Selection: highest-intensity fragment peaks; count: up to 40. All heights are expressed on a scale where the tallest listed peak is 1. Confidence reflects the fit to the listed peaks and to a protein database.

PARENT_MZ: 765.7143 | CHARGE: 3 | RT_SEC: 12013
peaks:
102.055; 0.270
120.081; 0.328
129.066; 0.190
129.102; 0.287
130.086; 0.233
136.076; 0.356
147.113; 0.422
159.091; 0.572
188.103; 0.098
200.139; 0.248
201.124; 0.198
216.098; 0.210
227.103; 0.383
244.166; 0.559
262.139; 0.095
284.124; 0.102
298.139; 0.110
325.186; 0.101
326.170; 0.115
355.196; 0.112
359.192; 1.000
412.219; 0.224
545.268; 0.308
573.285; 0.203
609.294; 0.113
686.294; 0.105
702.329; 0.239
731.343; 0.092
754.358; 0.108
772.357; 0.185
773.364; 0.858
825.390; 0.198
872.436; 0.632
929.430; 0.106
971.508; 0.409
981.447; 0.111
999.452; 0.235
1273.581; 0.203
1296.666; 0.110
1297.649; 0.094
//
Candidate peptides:
  SSPADEVLEAPEVVVAEAEEPK: fairly high
Modified residues: none | Chemical formula: C99H159N23O39 | Calculated mass: 2294.1166 Da | Source protein: Histone-lysine N-methyltransferase SETD1A (SETD1A, O15047) | Location: 1329-1350 | Organism: Homo sapiens | Precursor neutral mass: 2294.121 Da
Matched peaks:
147.113 y1 +K
244.166 y2 +P
573.285 y5 +AEE
702.329 y6 +E
773.364 y7 +A
872.436 y8 +V
971.508 y9 +V
1296.666 y12 +PEV
686.294 b7
999.452 b10 +LEA
129.102 y1-H2O
130.086 y1-NH3
355.196 y3-H2O
981.447 b10-H2O
227.103 int. PE
284.124 int. PAD
298.139 int. EAP
326.170 int. PEV
102.055 Imm-E
Likely interfering peptide: NTPVQSPVSLGEDLQWWPDK (3+, m/z 766.05): b2 216.098, y2 262.139, y3 359.192, b4 412.219, y4 545.268, y10 1273.581

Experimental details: This sample is of Homo sapiens origin. Experimental condition: method: Q Exactive, LC-MS/MS. Fragmented using HCD.